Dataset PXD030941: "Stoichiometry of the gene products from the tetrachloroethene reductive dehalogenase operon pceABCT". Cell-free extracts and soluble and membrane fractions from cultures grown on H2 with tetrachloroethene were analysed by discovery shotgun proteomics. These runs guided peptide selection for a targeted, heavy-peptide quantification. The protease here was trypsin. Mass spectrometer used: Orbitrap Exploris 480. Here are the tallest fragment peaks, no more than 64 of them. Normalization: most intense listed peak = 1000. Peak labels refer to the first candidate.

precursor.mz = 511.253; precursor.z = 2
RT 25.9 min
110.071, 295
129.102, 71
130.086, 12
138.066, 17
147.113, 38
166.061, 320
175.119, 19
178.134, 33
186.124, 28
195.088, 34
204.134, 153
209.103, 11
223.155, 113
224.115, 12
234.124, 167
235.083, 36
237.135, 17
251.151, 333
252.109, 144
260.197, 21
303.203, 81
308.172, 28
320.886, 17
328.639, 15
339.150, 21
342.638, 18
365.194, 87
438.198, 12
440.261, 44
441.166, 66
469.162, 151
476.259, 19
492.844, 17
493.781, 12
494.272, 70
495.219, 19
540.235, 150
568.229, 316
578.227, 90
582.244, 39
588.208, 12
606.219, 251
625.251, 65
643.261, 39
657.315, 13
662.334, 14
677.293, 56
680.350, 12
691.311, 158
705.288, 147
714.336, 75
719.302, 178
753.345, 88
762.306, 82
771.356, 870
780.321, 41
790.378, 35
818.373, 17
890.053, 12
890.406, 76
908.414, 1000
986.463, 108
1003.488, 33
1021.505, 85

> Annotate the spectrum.
imm. H (110.07), y1-H2O (129.10), y1-NH3 (130.09), y1 (147.11), y2-H2O (186.12), internal HG (195.09), y2 (204.13), a2 (223.16), internal HV (237.14), b2 (251.15), internal HGG (252.11), y3 (303.20), b3 (308.17), b4 (365.19), b9²⁺ (438.20), y4 (440.26), b6 (582.24), y6 (657.32), a7 (691.31), y7 (714.34), b7 (719.30), y8 (771.36), a8 (790.38), b8 (818.37), y9 (908.41), precursor (1021.51)

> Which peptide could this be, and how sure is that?
#1 IHGGGC(cam)HVGK [99%]

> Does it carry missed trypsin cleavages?
No missed cleavages.

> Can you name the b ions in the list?
b2, b3, b4, b6, b7, b8 and b9.

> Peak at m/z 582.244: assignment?
The m/z 582.244 peak is b6, meaning the first 6 residues (IHGGGC), charge 1+.

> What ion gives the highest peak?
The ion at m/z 908.414 is y9, corresponding to the last 9 residues (HGGGCHVGK), charge 1+.